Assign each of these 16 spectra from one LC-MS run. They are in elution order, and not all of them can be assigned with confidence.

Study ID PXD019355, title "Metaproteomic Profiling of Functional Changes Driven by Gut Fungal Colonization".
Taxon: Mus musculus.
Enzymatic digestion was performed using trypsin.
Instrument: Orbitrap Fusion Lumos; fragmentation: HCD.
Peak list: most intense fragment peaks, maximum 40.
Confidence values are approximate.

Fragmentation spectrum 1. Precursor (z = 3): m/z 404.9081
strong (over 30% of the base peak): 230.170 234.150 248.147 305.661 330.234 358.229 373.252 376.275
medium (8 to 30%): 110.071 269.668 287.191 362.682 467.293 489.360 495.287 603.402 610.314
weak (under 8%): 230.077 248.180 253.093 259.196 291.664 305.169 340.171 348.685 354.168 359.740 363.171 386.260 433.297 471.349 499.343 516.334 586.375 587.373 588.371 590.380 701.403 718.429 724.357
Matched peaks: 358.229 b2, 376.275 y1, 330.234 a2, 230.170 tag ion, 248.147 b3^2+, 305.661 b4^2+, 287.191 b1, 110.071 imm(H), 489.360 y2, 495.287 b3, 603.402 y3, 467.293 a3, 610.314 b4, 362.682 b5^2+, 718.429 y4, 354.168 b5-NH3^2+, 586.375 y3-NH3, 701.403 y4-NH3, 724.357 b5, 259.196 a1, 253.093 int HD, 230.077 int DN, 471.349 y2-H2O
Best match: (+229.16)-GAHDNLK(+229.16), probability 0.99
Modifications: a TMT 6/10/11-plex tag on the N-terminus and a TMT 6/10/11-plex tag on K7 | Protein match: Fatty acid-binding protein, intestinal (Fabp2, P55050) | Taxon: Mus musculus

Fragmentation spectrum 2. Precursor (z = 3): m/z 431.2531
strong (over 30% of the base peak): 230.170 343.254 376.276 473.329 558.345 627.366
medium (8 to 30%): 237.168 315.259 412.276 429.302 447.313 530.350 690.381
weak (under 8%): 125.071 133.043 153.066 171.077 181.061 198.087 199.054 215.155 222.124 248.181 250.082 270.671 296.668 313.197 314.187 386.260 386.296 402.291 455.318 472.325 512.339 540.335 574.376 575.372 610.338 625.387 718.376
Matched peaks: 473.329 y2, 376.276 y1, 230.170 tag ion, 343.254 b1, 558.345 b3, 530.350 a3, 412.276 b2-H2O, 315.259 a1, 237.168 y2^2+, 690.381 a4, 540.335 b3-H2O, 133.043 imm(C(cam)), 718.376 b4, 402.291 a2, 574.376 y3, 455.318 y2-H2O
Best match: (+229.16)-ISQC(+57.02)TPK(+229.16), probability 0.98
Modifications: a TMT 6/10/11-plex tag on the N-terminus, carbamidomethylation on C4 and a TMT 6/10/11-plex tag on K7 | Protein match: Malate dehydrogenase, mitochondrial (Mdh2, P08249) | Taxon: Mus musculus

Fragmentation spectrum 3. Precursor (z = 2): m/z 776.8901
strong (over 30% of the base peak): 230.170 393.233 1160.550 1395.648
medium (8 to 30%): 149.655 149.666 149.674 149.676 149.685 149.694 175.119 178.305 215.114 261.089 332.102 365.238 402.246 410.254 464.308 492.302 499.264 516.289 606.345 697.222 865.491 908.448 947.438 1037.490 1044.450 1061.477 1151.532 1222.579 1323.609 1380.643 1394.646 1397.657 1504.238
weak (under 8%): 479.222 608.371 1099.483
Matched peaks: 230.170 tag ion, 393.233 b1, 1160.550 y11, 175.119 y1, 365.238 a1, 1061.477 y10, 516.289 y5, 1151.532 b8, 464.308 a2, 402.246 y4, 908.448 b6, 492.302 b2, 606.345 b3, 1044.450 y10-NH3, 1037.490 b7, 215.114 y2-NH3, 947.438 y9, 1222.579 b9, 261.089 int ME, 499.264 y5-NH3
Best match: (+229.16)-YVNGNMENAVGR, probability 0.99
Modifications: a TMT 6/10/11-plex tag on the N-terminus | Protein match: Neprilysin (Mme, Q61391) | Taxon: Mus musculus

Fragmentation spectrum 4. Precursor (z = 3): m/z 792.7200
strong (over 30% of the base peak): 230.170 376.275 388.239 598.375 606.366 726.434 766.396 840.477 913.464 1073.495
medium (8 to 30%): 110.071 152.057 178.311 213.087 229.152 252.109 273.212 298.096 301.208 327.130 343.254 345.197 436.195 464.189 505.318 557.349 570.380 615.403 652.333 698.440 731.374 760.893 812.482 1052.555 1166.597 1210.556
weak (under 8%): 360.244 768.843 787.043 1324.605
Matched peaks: 230.170 tag ion, 726.434 b5, 840.477 b6, 913.464 y5, 1073.495 y6, 388.239 b2, 598.375 b4, 606.366 y3, 376.275 y1, 766.396 y4, 570.380 a4, 505.318 y2, 1166.597 b9, 301.208 b1, 1052.555 b8, 698.440 a5, 273.212 a1, 812.482 a6, 252.109 int NH, 1210.556 y7, 110.071 imm(H), 652.333 b10^2+, 464.189 int PDNH, 213.087 int PD, 327.130 int NPD, 298.096 int HC(+57.02), 360.244 a2, 1324.605 y8, 768.843 y10^2+, 787.043 precursor-NH3^3+
Best match: (+229.16)-ASPLQNPDNHC(+57.02)FC(+57.02)TEK(+229.16), probability 0.99
Modifications: a TMT 6/10/11-plex tag on the N-terminus, carbamidomethylation on C11, carbamidomethylation on C13 and a TMT 6/10/11-plex tag on K16 | Protein match: Platelet glycoprotein 4 (Cd36, Q08857) | Taxon: Mus musculus

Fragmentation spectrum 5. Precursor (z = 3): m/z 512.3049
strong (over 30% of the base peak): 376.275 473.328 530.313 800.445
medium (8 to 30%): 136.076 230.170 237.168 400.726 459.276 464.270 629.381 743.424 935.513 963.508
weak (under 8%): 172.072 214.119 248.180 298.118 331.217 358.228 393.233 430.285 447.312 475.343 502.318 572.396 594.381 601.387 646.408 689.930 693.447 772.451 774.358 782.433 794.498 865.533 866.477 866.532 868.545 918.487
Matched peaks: 473.328 y2, 800.445 b6, 376.275 y1, 530.313 b3, 230.170 tag ion, 629.381 b4, 136.076 imm(Y), 237.168 y2^2+, 743.424 b5, 963.508 b7, 935.513 a7, 459.276 b2, 358.228 b1, 393.233 y9^3+, 572.396 y3, 502.318 a3, 782.433 b6-H2O, 601.387 a4, 772.451 a6, 214.119 int VN, 172.072 int NG
Best match: (+229.16)-QTAVNGYVPK(+229.16), probability 0.99
Modifications: a TMT 6/10/11-plex tag on the N-terminus and a TMT 6/10/11-plex tag on K10 | Protein match: Sucrase-isomaltase, intestinal (Sis, F8VQM5) | Taxon: Mus musculus

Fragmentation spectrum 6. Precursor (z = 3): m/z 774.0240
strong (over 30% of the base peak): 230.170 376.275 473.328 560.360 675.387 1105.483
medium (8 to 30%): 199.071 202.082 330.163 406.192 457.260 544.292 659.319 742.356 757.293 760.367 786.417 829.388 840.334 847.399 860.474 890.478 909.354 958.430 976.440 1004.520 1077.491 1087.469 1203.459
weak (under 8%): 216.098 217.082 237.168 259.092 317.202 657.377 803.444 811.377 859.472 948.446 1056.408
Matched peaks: 473.328 y2, 560.360 y3, 376.275 y1, 675.387 y4, 230.170 tag ion, 1105.483 b9-H3PO4, 659.319 b5-H3PO4, 976.440 b8-H3PO4, 890.478 y6, 757.293 b5, 760.367 b6-H3PO4, 1203.459 b9, 457.260 b3-H3PO4, 847.399 b7-H3PO4, 840.334 b6-H2O, 1004.520 y7, 199.071 int DT-H2O, 544.292 b4-H3PO4, 786.417 y5-NH3, 202.082 int NS, 317.202 b1, 217.082 int DT, 237.168 y2^2+, 657.377 y4-H2O, 1056.408 b8-H2O, 259.092 int EE, 803.444 y5, 216.098 int SQ
Best match: (+229.16)-SAS(+79.97)SDTSEELNSQDSPK(+229.16), probability 0.65; else (+229.16)-SASS(+79.97)DTSEELNSQDSPK(+229.16), probability 0.15; else anything else, probability 0.20

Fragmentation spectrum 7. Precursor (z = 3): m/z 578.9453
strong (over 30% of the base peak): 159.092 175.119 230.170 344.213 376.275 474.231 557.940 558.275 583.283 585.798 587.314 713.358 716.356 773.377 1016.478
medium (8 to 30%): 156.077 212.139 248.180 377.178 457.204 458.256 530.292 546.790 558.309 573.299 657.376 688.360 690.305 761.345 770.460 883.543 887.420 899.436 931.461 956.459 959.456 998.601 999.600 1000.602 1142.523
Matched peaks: 474.231 y4, 773.377 b5, 175.119 y1, 159.092 imm(W), 230.170 tag ion, 716.356 b4, 1016.478 b7, 587.314 b3, 344.213 b1, 931.461 a6, 530.292 b2, 688.360 a4, 377.178 y3, 959.456 b6, 457.204 y4-NH3
Best match: (+229.16)-NWGEGWGLMPSDR via the M+1 peak, probability 0.99
Modifications: a TMT 6/10/11-plex tag on the N-terminus | Protein match: Alpha-amylase 1 (Amy1, P00687) | Taxon: Mus musculus

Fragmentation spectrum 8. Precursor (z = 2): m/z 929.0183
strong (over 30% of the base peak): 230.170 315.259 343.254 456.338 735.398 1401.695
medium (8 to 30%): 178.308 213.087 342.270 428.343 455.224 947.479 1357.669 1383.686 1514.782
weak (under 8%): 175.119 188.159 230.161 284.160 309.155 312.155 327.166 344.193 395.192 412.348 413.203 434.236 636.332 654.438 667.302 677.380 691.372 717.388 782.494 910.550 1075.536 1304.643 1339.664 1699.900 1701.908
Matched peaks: 343.254 b1, 230.170 tag ion, 315.259 a1, 1401.695 y13, 456.338 b2, 735.398 y7, 947.479 y9, 428.343 a2, 455.224 int PTQQ, 1514.782 y14, 1383.686 y13-H2O, 213.087 int PD, 312.155 int PDV, 175.119 y1, 910.550 b6, 782.494 b5, 636.332 y6, 327.166 int PTQ, 309.155 int PTQ-H2O, 1304.643 y12, 717.388 y7-H2O, 1075.536 y10, 434.236 y4, 654.438 b4, 667.302 int PTQQPD, 413.203 int PDVT
Best match: (+229.16)-IIPTQQPDVTTTASR, probability 0.99
Modifications: a TMT 6/10/11-plex tag on the N-terminus | Protein match: Sucrase-isomaltase, intestinal (Sis, F8VQM5) | Taxon: Mus musculus

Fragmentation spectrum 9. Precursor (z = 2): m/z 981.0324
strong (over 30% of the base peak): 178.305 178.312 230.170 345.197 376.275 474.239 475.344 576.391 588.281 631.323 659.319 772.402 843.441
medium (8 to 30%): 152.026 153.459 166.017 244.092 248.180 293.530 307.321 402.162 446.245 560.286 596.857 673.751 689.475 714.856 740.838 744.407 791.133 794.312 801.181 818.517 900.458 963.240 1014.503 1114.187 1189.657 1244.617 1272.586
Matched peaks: 659.319 b4, 230.170 tag ion, 588.281 b3, 376.275 y1, 772.402 b5, 843.441 b6, 345.197 b1, 631.323 a4, 474.239 b2, 576.391 y3, 475.344 y2, 689.475 y4, 560.286 a3, 1189.657 y9, 244.092 int EN, 1272.586 b10, 744.407 a5, 446.245 a2, 1014.503 b8, 900.458 b7, 818.517 y5
Best match: (+229.16)-DENALAGNEELTVK(+229.16), probability 0.99
Modifications: a TMT 6/10/11-plex tag on the N-terminus and a TMT 6/10/11-plex tag on K14 | Protein match: Endoplasmin (Hsp90b1, P08113) | Taxon: Mus musculus

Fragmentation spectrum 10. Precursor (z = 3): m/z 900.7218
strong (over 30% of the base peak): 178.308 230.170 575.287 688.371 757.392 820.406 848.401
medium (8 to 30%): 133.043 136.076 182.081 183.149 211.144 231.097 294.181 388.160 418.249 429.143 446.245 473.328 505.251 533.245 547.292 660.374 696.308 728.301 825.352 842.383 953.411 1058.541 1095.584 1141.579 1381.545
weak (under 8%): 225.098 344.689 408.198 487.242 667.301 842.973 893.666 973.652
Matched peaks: 848.401 b5, 575.287 b3, 688.371 b4, 820.406 a5, 230.170 tag ion, 183.149 int PL-CO, 660.374 a4, 446.245 b2, 547.292 a3, 133.043 imm(C(cam)), 182.081 y1, 211.144 int PL, 533.245 int PPNSH, 1058.541 b7, 1381.545 y11, 136.076 imm(Y), 388.160 int SHY, 418.249 a2, 696.308 int PPNSHY, 728.301 int PNSHYE, 1141.579 b8-H2O, 429.143 y3, 225.098 int SH
Best match: (+229.16)-SEELC(+57.02)PLTC(+57.02)PPNSHYEQC(+57.02)SY, probability 0.90
Modifications: a TMT 6/10/11-plex tag on the N-terminus, carbamidomethylation on C5, carbamidomethylation on C9 and carbamidomethylation on C18 | Protein match: Mucin-2 (Fcgbp, E9Q9C6) | Taxon: Mus musculus

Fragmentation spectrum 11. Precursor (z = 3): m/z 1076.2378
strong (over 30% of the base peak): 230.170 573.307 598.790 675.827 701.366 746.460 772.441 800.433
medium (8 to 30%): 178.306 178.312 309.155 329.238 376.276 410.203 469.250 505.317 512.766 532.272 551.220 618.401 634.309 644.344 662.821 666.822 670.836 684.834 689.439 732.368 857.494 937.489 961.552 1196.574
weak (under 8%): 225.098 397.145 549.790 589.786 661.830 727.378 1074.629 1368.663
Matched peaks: 675.827 b12-H2O^2+, 800.433 b6, 598.790 b10^2+, 701.366 b5, 230.170 tag ion, 573.307 b3, 772.441 a6, 746.460 y5, 634.309 b11^2+, 961.552 y7, 469.250 b7^2+, 376.276 y1, 505.317 y2, 684.834 b12^2+, 937.489 b7, 512.766 b8^2+, 618.401 y3, 732.368 b13-H2O^2+, 532.272 b9-H2O^2+, 644.344 b4, 689.439 y4, 1196.574 b10, 329.238 b1, 857.494 y6-NH3, 589.786 b10-H2O^2+, 225.098 int HS, 1368.663 b12, 1074.629 y8, 397.145 int HSGD
Best match: (+229.16)-VEDAGVHSGDATLMLPTQTISQGAIEK(+229.16), probability 0.99
Modifications: a TMT 6/10/11-plex tag on the N-terminus and a TMT 6/10/11-plex tag on K27 | Protein match: Carbamoyl-phosphate synthase [ammonia], mitochondrial (Cps1, Q8C196) | Taxon: Mus musculus

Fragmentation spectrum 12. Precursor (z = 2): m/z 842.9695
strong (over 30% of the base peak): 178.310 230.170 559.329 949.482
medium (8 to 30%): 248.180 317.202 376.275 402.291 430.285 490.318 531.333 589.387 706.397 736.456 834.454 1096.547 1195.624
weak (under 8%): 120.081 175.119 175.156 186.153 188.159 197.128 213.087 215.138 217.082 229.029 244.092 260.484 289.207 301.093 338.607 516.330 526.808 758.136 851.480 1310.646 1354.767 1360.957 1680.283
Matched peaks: 230.170 tag ion, 949.482 b6, 559.329 b3, 376.275 y1, 317.202 b1, 736.456 y4, 490.318 y2, 706.397 b4, 589.387 y3, 430.285 b2, 402.291 a2, 834.454 b5, 531.333 a3, 1195.624 b8, 1096.547 b7, 289.207 a1, 244.092 int QD, 851.480 y5, 120.081 imm(F)
Best match: (+229.16)-SLEFQDFVNK(+229.16), probability 0.99
Modifications: a TMT 6/10/11-plex tag on the N-terminus and a TMT 6/10/11-plex tag on K10 | Protein match: Dual specificity mitogen-activated protein kinase kinase 1 (Map2k1, P31938) | Taxon: Mus musculus

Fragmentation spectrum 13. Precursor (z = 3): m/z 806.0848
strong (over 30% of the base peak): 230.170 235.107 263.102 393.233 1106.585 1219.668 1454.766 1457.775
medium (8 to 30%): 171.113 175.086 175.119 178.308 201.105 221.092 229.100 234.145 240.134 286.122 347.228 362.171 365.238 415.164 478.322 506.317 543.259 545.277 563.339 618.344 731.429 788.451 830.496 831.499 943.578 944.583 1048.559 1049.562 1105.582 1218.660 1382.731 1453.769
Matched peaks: 230.170 tag ion, 393.233 b1, 365.238 a1, 830.496 b6, 731.429 b5, 506.317 b2, 175.119 y1, 563.339 b3, 943.578 b7, 478.322 a2
Best match: (+229.16)-YLGPAVLMQ(+0.98)AYRWM(+15.99)IDSR, probability 0.30; else (+229.16)-YLGPAVLMQAYRWM(+15.99)IDSR via the M+1 peak, probability 0.20; else (+229.16)-YLGPAVLM(+15.99)Q(+0.98)AYRWMIDSR, probability 0.20; else anything else, probability 0.30

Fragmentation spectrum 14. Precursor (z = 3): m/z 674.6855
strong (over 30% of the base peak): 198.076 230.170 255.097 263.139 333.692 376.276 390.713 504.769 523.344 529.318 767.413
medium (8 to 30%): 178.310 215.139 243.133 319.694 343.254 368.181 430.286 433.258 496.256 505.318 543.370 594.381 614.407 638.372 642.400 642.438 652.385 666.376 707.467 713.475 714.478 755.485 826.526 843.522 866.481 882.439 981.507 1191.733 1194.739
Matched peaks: 230.170 tag ion, 376.276 y1, 523.344 y2, 767.413 y4, 638.372 y3, 215.139 a2, 243.133 b2, 866.481 y5
Best match: LEAELGNMQGLVEDFK(+229.16), probability 0.90
Modifications: a TMT 6/10/11-plex tag on K16 | Protein match: Keratin, type II cytoskeletal 8 (Krt8, P11679) | Taxon: Mus musculus

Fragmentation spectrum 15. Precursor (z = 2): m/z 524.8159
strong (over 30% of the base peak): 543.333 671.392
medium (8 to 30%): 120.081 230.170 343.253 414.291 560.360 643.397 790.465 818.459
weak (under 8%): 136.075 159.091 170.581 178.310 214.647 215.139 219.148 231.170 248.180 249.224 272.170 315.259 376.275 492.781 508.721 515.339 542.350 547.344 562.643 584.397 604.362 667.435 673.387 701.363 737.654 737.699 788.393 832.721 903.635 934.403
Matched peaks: 671.392 b4, 543.333 b3, 414.291 b2, 643.397 a4, 790.465 a5, 120.081 imm(F), 818.459 b5, 343.253 b1, 230.170 tag ion, 515.339 a3, 231.170 y2, 315.259 a1
Best match: (+229.16)-LAEQFVL, probability 0.95
Modifications: a TMT 6/10/11-plex tag on the N-terminus | Protein match: Anterior gradient protein 2 homolog (Agr2, O88312) | Taxon: Mus musculus

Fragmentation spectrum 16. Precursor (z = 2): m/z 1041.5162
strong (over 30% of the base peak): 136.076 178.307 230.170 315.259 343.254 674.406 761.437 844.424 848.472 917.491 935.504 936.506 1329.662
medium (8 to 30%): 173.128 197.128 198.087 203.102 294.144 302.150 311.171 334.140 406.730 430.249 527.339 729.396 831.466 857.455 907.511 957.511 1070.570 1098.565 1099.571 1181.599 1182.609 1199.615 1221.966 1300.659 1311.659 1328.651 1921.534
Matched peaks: 343.254 b1, 230.170 tag ion, 674.406 b4, 761.437 b5, 315.259 a1, 917.491 b7-H2O, 136.076 imm(Y), 848.472 b6, 1329.662 b10 M+1, 935.504 b7, 1328.651 b10, 907.511 a7, 1099.571 b8 M+1, 527.339 b3, 1098.565 b8, 1199.615 b9, 1300.659 a10, 1181.599 b9-H2O, 1070.570 a8
Best match: (+229.16)-LPSFSSSYTELQSIMY, probability 0.99
Modifications: a TMT 6/10/11-plex tag on the N-terminus | Protein match: Peroxisomal multifunctional enzyme type 2 (Hsd17b4, P51660) | Taxon: Mus musculus